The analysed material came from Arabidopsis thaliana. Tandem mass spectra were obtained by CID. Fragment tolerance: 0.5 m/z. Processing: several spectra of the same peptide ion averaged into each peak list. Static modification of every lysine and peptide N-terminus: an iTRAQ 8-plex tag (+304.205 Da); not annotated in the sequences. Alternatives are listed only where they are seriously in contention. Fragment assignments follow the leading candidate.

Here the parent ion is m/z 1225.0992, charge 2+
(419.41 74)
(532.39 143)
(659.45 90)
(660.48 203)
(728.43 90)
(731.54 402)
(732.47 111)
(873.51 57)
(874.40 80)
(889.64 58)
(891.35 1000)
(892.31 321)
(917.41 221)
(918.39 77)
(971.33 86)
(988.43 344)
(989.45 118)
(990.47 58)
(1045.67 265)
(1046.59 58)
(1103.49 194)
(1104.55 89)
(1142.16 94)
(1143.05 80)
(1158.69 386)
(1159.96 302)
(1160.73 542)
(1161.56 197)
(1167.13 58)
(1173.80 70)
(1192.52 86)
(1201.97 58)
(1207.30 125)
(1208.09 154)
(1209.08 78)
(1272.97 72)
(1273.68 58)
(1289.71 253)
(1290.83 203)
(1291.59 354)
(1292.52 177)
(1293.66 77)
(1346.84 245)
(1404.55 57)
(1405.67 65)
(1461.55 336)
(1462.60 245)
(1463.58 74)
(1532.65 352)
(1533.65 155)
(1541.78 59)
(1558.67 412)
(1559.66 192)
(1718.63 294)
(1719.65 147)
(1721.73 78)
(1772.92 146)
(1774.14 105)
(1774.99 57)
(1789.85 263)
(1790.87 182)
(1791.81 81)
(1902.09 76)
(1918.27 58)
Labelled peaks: 728.43 y5, 891.35 y6 +Y, 1103.49 y8 +PD, 1160.73 y9 +G, 1291.59 y10 +M, 1404.55 y11 +L, 1461.55 y12 +G, 1532.65 y13 +A, 1718.63 y14 +W, 1789.85 y15 +A, 419.41 b1 +N, 532.39 b2 +L, 660.48 b3 +Q, 731.54 b4 +A, 917.41 b5 +W, 988.43 b6 +A, 1045.67 b7 +G, 1158.69 b8 +L, 1289.71 b9 +M, 1346.84 b10 +G, 1558.67 b12 +PD, 1721.73 b13 +Y, 873.51 y6-H2O, 874.40 y6-NH3, 1273.68 y10-H2O, 1772.92 y15-NH3, 1541.78 b12-NH3, 889.64 a5, 732.47 b4 M+1, 892.31 y6 M+1, 918.39 b5 M+1, 1046.59 b7 M+1, 1104.55 y8 M+1, 1161.56 y9 M+1, 1290.83 b9 M+1, 1292.52 y10 M+1, 1462.60 y12 M+1, 1533.65 y13 M+1, 1559.66 b12 M+1, 1719.65 y14 M+1, 1790.87 y15 M+1
Rank 1: NLQAWAGLMGPDYNYFER
Chance of being right: 99%
Alternative assignments: none in contention
PTMs: only the fixed ones; Chemical formula: C105[13C]7H161N28[15N]O31S; Calculated mass: 2448.1839 Da; Matched intensity: 81%; Bond coverage: 12 of 17; Protein: PLAT domain-containing protein 1 (PLAT1, O65660)